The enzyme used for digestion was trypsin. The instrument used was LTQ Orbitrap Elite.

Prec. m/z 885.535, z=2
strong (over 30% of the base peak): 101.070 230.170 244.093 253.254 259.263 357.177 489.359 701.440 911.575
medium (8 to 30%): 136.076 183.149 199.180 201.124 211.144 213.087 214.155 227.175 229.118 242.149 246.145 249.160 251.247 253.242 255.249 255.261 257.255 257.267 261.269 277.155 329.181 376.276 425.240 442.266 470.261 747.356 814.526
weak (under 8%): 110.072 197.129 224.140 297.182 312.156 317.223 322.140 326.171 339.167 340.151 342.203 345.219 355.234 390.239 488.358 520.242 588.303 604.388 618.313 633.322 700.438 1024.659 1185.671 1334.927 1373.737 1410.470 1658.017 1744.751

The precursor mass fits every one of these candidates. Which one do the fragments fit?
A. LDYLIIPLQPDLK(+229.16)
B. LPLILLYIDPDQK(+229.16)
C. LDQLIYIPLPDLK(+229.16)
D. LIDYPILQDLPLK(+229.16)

Option C: LDQLIYIPLPDLK(+229.16). The matched b and y ions number 5 for A, 2 for B, 10 for C and 5 for D.

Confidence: near certain
Peak identities: 101.070 Q immonium | 136.076 Y immonium | 183.149 internal IP-CO | 199.180 internal LI-CO | 201.124 a2 | 211.144 internal IP | 213.087 internal PD | 214.155 internal QL-CO | 227.175 internal LI | 229.118 b2 | 230.170 tag ion | 242.149 internal QL | 244.093 internal DQ | 249.160 internal IY-CO | 277.155 internal IY | 326.171 internal LPD | 329.181 a3 | 339.167 b3-H2O | 340.151 b3-NH3 | 355.234 internal QLI | 357.177 b3 | 376.276 y1 | 390.239 internal LIY | 442.266 a4 | 470.261 b4 | 489.359 y2 | 604.388 y3 | 701.440 y4 | 814.526 y5 | 911.575 y6 | 1024.659 y7